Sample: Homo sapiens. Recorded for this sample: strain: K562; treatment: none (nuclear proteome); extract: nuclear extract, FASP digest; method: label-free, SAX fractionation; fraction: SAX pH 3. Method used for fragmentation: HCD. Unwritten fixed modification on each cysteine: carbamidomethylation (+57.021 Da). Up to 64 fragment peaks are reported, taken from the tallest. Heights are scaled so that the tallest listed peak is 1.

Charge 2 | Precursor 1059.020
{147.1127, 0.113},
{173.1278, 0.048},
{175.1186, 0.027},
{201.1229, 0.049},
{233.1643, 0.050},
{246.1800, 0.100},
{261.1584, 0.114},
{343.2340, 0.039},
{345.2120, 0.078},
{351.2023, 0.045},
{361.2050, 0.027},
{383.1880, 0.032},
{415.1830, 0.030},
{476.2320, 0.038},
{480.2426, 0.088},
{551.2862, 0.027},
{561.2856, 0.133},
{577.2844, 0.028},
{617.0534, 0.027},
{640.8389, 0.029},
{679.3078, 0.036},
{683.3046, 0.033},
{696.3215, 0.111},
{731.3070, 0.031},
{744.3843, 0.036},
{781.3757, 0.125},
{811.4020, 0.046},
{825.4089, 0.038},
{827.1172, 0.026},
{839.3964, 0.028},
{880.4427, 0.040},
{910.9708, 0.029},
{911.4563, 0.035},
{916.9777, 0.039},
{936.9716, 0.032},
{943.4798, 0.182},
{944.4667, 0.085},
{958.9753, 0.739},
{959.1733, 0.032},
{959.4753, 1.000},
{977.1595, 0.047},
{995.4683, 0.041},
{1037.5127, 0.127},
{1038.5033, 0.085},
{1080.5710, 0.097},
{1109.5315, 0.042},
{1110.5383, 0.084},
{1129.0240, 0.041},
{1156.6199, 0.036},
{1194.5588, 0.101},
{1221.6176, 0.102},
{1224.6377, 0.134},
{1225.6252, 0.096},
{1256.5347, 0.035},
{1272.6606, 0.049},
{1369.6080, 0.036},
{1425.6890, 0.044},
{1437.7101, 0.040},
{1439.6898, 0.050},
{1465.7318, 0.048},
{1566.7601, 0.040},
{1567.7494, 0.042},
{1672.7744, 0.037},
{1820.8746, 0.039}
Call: EAPPGVETDLIDVGFTDDVK (prob. 99%)
Mods: none
Calculated mass: 2116.0212 Da
Share of listed intensity explained: 49%
Cleavages seen: 12 of 19
From protein: IST1 homolog (IST1, P53990)
Protein positions: 186-205
Observed mass: 2116.025 Da
Stretches of unproven order: E1-A2, P3-V6, V13-F15
Annotated peaks: 959.48 = y18++ isotope, 958.98 = y18++, 781.38 = b8, 147.11 = y1, 1221.62 = y11, 246.18 = y2, 480.24 = int PPGVE, 351.20 = int PPGV, 995.47 = y9, 1437.71 = y13, 880.44 = y8, 1566.76 = y14, 476.23 = y4, 577.28 = y5, 551.29 = b6, 361.21 = y3